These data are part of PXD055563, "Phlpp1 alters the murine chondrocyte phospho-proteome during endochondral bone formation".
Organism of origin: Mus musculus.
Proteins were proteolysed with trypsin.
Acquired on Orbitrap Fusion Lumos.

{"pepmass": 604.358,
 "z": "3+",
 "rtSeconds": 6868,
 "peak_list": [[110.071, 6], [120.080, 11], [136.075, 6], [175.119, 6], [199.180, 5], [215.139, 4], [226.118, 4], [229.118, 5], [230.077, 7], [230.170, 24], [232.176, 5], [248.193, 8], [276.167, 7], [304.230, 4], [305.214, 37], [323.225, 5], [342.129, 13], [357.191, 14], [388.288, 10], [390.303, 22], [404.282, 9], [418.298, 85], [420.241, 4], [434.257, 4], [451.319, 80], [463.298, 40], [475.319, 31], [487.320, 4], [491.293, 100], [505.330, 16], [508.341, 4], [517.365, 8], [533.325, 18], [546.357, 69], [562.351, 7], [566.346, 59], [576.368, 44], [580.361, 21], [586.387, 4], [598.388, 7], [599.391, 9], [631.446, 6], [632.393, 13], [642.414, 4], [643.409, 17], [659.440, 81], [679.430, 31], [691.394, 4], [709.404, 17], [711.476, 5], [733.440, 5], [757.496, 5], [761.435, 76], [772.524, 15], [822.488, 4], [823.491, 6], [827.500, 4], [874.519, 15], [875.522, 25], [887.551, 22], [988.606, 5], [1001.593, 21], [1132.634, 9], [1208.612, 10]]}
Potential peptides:
1) (+304.21)-IQLIN(+0.98)NMLDK(+304.21) (98%)
Modifications: a TMTpro tag on the N-terminus, deamidation on N5 and a TMTpro tag on K10
Chemical formula: C68[13C]14H141N15[15N]4O23S
Calculated mass: 1810.0520 Da
Explained intensity: 45%
Protein's organism: Mus musculus
Precursor neutral mass: 1810.052 Da
Order not shown by the fragments: none
Fragment annotation:
y(1)	451.319
y(2)	566.346
y(3)	679.430
b(1)	418.298
b(2)	546.357
b(3)	659.440
b(4)	772.524
b(5)	887.551
b(6)	1001.593
b(7)	1132.634
b(3)-NH3	642.414
a(1)	390.303
a(3)	631.446
IN(+0.98) internal	229.118
N(+0.98)N internal	230.077
whole tag	305.214